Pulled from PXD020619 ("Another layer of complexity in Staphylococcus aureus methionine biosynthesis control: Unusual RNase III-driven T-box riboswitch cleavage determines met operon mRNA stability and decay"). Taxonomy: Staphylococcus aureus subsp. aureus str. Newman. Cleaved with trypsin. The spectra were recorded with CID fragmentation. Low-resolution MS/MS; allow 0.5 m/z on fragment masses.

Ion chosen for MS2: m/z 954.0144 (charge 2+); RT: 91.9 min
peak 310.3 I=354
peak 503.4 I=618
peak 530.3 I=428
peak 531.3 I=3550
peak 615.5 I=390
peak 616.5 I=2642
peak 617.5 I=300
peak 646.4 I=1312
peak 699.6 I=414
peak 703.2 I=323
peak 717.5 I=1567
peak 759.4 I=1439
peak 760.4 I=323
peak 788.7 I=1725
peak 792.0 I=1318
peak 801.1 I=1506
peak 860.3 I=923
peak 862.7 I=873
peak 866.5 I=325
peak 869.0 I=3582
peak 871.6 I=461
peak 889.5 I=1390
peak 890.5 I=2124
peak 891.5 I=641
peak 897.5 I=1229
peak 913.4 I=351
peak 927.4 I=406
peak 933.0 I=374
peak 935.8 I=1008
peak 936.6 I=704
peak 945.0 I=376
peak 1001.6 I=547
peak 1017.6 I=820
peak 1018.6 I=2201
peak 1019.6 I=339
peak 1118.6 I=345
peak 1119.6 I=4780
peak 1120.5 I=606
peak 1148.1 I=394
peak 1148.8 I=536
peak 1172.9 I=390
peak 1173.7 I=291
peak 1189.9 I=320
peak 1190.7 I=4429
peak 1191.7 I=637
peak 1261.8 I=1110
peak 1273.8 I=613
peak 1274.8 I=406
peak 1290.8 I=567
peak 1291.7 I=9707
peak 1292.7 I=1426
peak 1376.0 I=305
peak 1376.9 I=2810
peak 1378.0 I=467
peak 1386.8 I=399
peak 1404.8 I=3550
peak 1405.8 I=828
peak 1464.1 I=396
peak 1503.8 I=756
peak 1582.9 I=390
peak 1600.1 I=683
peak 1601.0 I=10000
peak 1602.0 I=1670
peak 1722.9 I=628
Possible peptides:
- LGK(+8)PVITATQMLDSMQR(+10) - 0.99
Modifications: a heavy SILAC label on K3 and a heavy SILAC label on R17; Elemental formula: C68[13C]12H141N17[15N]6O25S2; Theoretical neutral mass: 1906.0135 Da; Error: +0.4 ppm; Share of listed intensity explained: 88%; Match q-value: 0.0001; Order not fixed by the main ion series: S14-Q16
Marked peaks: y4+ (531.3), y5+ (646.4), y6+ (759.4), y7+ (890.5), y8+ (1018.6), y9+ (1119.6), y10+ (1190.7), y11+ (1291.7), y12+ (1404.8), y12++ (703.2), y13+ (1503.8), y14+ (1601.0), y14++ (801.1), y15++ (869.0), y16++ (897.5), b5+ (503.4), b6+ (616.5), b7+ (717.5), b8+ (788.7), b9+ (889.5), b10+ (1017.6), b11+ (1148.8), b12+ (1261.8), b13+ (1376.9), b16+ (1722.9), y8-NH3+ (1001.6), y12-H2O+ (1386.8), y14-H2O+ (1582.9), y14-H2O++ (792.0), y15-H2O++ (860.3), b7-H2O+ (699.6), b9-H2O+ (871.6), b6+ M+1 (617.5), y6+ M+1 (760.4), y7+ M+1 (891.5), y8+ M+1 (1019.6), y9+ M+1 (1120.5), y10+ M+1 (1191.7), y11+ M+1 (1292.7), b13+ M+1 (1378.0), y12+ M+1 (1405.8), y14+ M+1 (1602.0)